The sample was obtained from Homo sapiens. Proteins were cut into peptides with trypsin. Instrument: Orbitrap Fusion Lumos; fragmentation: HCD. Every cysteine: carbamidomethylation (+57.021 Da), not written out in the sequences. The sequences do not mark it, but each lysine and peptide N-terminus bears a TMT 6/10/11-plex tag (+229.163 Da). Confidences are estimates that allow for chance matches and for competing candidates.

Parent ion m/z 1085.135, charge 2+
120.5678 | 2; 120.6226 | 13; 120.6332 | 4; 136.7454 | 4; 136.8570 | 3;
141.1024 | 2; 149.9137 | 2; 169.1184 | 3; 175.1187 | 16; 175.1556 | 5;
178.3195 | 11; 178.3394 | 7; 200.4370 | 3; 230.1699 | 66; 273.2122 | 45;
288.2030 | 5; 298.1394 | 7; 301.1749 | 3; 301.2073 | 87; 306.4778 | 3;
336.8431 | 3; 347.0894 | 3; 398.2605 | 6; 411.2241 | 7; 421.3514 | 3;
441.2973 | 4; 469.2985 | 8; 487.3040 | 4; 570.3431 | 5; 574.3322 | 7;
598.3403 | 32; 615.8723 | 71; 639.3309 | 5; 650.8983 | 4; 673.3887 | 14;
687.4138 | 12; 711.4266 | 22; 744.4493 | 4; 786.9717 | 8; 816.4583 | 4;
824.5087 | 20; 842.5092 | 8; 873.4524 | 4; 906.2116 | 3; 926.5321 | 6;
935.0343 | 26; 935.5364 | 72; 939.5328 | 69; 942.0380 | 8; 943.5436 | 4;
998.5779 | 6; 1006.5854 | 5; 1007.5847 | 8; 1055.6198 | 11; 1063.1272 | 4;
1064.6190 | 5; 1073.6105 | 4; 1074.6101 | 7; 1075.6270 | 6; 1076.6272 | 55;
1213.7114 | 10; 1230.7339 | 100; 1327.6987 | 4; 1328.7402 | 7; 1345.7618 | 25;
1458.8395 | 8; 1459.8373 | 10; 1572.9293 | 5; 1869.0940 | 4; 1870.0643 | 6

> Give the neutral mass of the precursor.
Mass (neutral) 2168.255 Da, computed as (m/z − 1.00728) × 2.

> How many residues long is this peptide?
Residues: 16.

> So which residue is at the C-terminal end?
Arginine (R).

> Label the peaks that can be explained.
y1 +R at 175.12, y2 +I at 288.20, y4 +AQ at 487.30, y5 +S at 574.33, y6 +I at 687.41, y7 +E at 816.46, y9 +GK at 1230.73, y9 2+ at 615.87, y10 +N[Deamidated] at 1345.76, y10 2+ at 673.39, y11 +L at 1458.84, y15 2+ at 935.03, b1 +A at 301.21, b2 +P at 398.26, b3 +A at 469.30, b4 +E at 598.34, b5 +I at 711.43, b6 +L at 824.51, b7 +N[Deamidated] at 939.53, y9-NH3 at 1213.71, y10-NH3 at 1328.74, y15-NH3 2+ at 926.53, a1 at 273.21, a3 at 441.30, a4 at 570.34, precursor-NH3 2+ at 1076.63, int(PAE) at 298.14, int(PAEI) at 411.22, int(PAEILN[Deamidated]) at 639.33, whole tag at 230.17, y11 M+1 at 1459.84

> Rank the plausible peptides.
APAEILN[Deamidated]GKEISAQIR
How sure: confident, 99%

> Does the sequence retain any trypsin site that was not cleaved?
Yes, 1: after K9.

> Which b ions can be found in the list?
b1, b2, b3, b4, b5, b6 and b7.

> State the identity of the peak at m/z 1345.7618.
That's y10 at m/z 1345.7618, in other words the last 10 residues (NGKEISAQIR), charge 1+.

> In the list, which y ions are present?
y1, y2, y4, y5, y6, y7, y9, y10, y11 and y15.